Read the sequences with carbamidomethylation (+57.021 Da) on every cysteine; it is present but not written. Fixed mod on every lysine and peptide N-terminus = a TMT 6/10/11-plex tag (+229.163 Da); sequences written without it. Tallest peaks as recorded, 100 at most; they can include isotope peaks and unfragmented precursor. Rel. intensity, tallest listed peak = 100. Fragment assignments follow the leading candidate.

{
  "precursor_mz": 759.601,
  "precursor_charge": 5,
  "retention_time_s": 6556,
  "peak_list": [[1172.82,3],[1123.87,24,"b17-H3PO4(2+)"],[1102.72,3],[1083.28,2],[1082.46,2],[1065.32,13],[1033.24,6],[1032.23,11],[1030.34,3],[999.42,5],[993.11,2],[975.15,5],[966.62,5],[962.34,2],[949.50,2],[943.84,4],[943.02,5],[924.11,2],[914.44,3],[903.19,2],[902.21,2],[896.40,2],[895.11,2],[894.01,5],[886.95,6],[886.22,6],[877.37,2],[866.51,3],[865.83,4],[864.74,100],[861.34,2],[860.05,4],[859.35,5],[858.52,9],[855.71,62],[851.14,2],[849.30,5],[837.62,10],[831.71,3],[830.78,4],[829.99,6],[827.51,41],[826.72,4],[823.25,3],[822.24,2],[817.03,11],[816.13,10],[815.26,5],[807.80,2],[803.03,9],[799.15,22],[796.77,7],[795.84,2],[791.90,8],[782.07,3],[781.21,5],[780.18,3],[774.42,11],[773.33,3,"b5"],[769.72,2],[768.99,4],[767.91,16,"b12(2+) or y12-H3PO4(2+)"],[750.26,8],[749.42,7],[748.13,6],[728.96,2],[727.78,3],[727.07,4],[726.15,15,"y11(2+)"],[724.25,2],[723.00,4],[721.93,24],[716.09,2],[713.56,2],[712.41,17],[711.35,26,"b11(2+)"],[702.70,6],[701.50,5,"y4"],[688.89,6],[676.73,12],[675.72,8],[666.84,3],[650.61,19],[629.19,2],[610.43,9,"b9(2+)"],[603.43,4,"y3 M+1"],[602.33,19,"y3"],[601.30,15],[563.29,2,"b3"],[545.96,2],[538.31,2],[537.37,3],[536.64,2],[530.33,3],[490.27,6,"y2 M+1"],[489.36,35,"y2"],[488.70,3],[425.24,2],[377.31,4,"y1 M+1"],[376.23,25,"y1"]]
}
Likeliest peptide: DMSPLSETEMALGKDVT[Phospho]PPPETEVVLIK 95%
Molecular formula: C156[13C]12H281N33[15N]3O55PS2
Theoretical neutral mass: 3792.9791 Da
Explained intensity: 23%
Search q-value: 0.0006
Organism: Homo sapiens
Neutral mass: 3792.969 Da
Residues the ladder does not order: D1-S3, P4-L5, S6-E9, M10-A11, L12-T17, P18-V24

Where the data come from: organism=Homo sapiens. The sample: strain: HEK293T; material: cells; extract: phosphopeptide enrichment (Fe-NTA); fraction: 6. The protease used was trypsin. Note that the data were acquired on Orbitrap Fusion Lumos with CID fragmentation. The fragment scans are low resolution (about ±0.5 m/z).